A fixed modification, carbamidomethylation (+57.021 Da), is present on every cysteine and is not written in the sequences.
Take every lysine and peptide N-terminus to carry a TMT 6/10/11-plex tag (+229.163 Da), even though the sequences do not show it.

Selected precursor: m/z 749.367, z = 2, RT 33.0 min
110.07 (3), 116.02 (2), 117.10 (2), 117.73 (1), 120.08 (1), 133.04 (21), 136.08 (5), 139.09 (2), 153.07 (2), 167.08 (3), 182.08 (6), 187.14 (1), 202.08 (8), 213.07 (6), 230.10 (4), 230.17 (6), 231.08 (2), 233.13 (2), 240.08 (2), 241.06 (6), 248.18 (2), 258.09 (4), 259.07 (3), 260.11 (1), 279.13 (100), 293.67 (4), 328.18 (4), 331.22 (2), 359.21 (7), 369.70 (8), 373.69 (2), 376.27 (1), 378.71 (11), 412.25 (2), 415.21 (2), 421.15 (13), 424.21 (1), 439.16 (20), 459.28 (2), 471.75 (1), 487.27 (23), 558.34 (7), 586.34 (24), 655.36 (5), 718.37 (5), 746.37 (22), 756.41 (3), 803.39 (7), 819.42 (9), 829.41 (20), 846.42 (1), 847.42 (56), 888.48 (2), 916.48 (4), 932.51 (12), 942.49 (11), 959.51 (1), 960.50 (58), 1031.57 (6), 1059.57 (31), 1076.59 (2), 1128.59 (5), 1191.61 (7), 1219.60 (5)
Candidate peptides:
1. EQVCTLVCPY: very strong
Formula: C62[13C]4H105N14[15N]O20S2
Theoretical neutral mass: 1496.7206 Da
Annotated peaks:
y2 279.13
b6 960.50
b5 847.42
b7 1059.57
b3 586.34
b2 487.27
b4 746.37
imm C(cam) 133.04
b5-H2O 829.41
y3 439.16
y3-H2O 421.15
a6 932.51
b6-H2O 942.49
a5 819.42
b1 359.21
a8 1191.61
a3 558.34
intact tag 230.17
y1 182.08
a7 1031.57
b8 1219.60
imm Y 136.08
a4 718.37
internal CP-CO 230.10
internal CP 258.09
a2 459.28
a1 331.22
internal VC 260.11

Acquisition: Species: Chryseobacterium sp. P567. Peptides were produced with trypsin as the protease. How were the spectra acquired? On Orbitrap Exploris 480, using HCD.